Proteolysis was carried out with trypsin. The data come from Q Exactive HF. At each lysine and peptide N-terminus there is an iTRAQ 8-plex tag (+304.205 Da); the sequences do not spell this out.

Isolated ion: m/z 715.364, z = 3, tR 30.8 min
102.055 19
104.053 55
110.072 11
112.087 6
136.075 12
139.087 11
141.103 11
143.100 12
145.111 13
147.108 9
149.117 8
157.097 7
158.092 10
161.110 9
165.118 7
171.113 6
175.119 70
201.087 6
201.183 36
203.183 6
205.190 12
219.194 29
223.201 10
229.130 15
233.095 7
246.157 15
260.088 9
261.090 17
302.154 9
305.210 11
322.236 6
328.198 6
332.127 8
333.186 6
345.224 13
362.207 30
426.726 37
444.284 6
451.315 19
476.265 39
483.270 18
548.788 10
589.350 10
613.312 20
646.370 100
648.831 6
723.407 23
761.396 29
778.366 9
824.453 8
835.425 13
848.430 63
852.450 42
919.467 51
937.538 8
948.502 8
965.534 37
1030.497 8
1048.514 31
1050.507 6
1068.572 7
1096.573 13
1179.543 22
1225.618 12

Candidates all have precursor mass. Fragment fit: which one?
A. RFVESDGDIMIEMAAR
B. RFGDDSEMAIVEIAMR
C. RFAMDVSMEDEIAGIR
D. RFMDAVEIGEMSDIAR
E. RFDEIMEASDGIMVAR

Chosen: E (RFDEIMEASDGIMVAR). Totals of matched b and y ions: 2 for A, 1 for B, 2 for C, 2 for D and 23 for E.

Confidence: secure
Interpreted peaks: E immonium 102.055, M immonium 104.053, R-NH3 immonium 112.087, y1-NH3 158.092, int GI 171.113, y1 175.119, int EA 201.087, y2-NH3 229.130, int ME-CO 233.095, y2 246.157, int SDG 260.088, int ME 261.090, int GIM 302.154, whole tag 305.210, y3-NH3 328.198, int MEA 332.127, y3 345.224, b3++ 362.207, b4++ 426.726, y4 476.265, b5++ 483.270, b6++ 548.788, y5 589.350, b7++ 613.312, y6 646.370, b8++ 648.831, b3 723.407, y7 761.396, b11++ 778.366, a4 824.453, b4-NH3 835.425, y8 848.430, b4 852.450, y9 919.467, a5 937.538, b5-NH3 948.502, b5 965.534, y10-H2O 1030.497, y10 1048.514, a6 1068.572, b6 1096.573, y11 1179.543, b7 1225.618